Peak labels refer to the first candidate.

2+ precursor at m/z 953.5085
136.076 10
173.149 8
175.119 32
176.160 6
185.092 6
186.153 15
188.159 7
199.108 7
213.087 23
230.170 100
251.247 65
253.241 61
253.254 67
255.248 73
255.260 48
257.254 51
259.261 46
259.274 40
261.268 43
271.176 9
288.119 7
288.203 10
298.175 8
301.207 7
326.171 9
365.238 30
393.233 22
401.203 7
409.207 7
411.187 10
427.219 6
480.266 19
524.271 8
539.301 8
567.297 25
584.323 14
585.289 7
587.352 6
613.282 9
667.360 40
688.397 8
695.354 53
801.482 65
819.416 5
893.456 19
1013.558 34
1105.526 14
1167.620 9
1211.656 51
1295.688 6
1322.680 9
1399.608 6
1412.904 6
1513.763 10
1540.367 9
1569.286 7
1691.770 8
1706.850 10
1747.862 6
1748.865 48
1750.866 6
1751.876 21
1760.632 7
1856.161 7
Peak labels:
136.076,immonium Y
175.119,y1
230.170,intact tag
271.176,y2-NH3
288.119,internal TGE
288.203,y2
326.171,internal PDI
365.238,a1
393.233,b1
401.203,internal ITGE
411.187,internal PTPD
427.219,internal TPDI
480.266,b2
524.271,internal PTPDI
539.301,a3
567.297,b3
587.352,y5
613.282,internal PDITGE
667.360,a4
688.397,y6
695.354,b4
801.482,y7
893.456,b6
1013.558,y9
1105.526,b8
1211.656,y11
1322.680,y12-NH3
Top hit: [TMT6plex]-YSSQPTPDITGEIIR
Match confidence: very strong
Not ruled out: none
Formula: C81[13C]4H137N20[15N]O28
Bond coverage: 10 of 14
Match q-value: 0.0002
Protein: Limbic system-associated membrane protein (MGAL_10B066282, A0A8B6F200)
Precursor neutral mass: 1905.002 Da

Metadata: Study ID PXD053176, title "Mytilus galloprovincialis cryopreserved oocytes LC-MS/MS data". The biological material was derived from Mytilus galloprovincialis. Recorded for this sample: material: oocytes; multiplexed conditions: seawater control, DMSO 1.5 M, ethylene glycol 1.5 M, each cryoprotectant with flash freezing or monitored slow freezing; fraction: 3. Protease for the digest: trypsin. MS/MS acquired on LTQ Orbitrap Elite.